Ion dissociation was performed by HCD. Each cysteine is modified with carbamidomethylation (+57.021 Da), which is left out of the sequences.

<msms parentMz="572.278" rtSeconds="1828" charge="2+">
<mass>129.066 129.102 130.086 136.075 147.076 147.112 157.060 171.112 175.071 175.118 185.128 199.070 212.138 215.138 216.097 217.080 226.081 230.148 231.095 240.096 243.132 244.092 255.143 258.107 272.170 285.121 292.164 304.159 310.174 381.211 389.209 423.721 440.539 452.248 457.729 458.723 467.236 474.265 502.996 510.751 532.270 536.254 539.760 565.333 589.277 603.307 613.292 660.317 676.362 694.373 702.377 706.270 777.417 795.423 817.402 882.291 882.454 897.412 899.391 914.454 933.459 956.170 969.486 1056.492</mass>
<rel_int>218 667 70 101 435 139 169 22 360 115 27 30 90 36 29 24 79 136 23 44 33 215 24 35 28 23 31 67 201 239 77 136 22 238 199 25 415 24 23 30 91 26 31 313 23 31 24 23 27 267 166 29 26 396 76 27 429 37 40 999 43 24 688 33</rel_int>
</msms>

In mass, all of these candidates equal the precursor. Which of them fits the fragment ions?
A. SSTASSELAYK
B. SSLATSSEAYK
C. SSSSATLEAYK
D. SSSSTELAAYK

Candidate D, SSSSTELAAYK.

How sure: secure, 99%
Matched peaks: y1-H2O (129.102), y1-NH3 (130.086), imm(Y) (136.075), a2 (147.076), y1 (147.112), b2-H2O (157.060), b2 (175.071), LA internal (185.128), EL-CO internal (215.138), TE internal (231.095), EL internal (243.132), b3-H2O (244.092), y2-H2O (292.164), y2 (310.174), y3 (381.211), y7-H2O++ (389.209), y4 (452.248), y5 (565.333), y6-H2O (676.362), y6 (694.373), y7-H2O (777.417), y7 (795.423), y8 (882.454), y9 (969.486)